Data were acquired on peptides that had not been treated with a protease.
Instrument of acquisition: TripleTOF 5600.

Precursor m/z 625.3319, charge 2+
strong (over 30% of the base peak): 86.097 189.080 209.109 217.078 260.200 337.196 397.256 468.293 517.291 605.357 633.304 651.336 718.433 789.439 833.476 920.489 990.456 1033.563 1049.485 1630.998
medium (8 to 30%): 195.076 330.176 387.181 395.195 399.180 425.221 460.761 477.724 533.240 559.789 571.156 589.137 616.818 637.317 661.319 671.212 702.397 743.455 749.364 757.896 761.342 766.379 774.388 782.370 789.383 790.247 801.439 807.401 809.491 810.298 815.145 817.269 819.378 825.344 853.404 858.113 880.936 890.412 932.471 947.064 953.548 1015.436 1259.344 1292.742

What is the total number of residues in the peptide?
Residue count: 11.

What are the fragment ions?
  260.200 y2
  397.256 y3
  468.293 y4
  605.357 y5
  718.433 y6
  833.476 y7
  920.489 y8
  1033.563 y9
  517.291 y9++
  217.078 b2
  782.370 b7
  853.404 b8
  990.456 b9
  559.789 b10++
  399.180 b4-H2O
  616.818 precursor-NH3++
  337.196 internal AHK
  86.097 L/I immonium

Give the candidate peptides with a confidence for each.
SELSDLHAHKL
Confidence in the match: 0.99
Close rivals: none found

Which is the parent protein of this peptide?
Hemoglobin subunit alpha (HBA, P01966, Bos taurus), residues 82 to 92.